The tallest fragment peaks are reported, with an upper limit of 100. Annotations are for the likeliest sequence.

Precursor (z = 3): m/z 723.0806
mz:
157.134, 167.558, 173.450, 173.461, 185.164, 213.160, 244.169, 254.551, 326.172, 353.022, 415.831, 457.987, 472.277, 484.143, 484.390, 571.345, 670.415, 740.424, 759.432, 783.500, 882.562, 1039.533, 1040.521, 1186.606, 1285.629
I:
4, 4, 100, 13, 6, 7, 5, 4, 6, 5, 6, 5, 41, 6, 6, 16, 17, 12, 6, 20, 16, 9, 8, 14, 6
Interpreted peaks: y4 472.277; y5 +V 571.345; y6 +V 670.415; y7 +L 783.500; y8 +V 882.562; b2 +IV 213.160; b7 740.424; b10 +PSD 1039.533; b11 +F 1186.606; a2 185.164; internal PID 326.172
ID: IVGDLLEPSDFVVLVVPIDK 0.90
Modified residues: none; Share of listed intensity explained: 48%; Bond coverage: 9 of 19; Protein match: GTPase (WMQ36_30410, A0ABV1DJE9); Position in protein: 192-211

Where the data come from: Experimental condition: material: cell lysate; treatment: vehicle (DMSO); time: 4 h. Protein cleavage by trypsin. Mass spectrometer used: Orbitrap Fusion.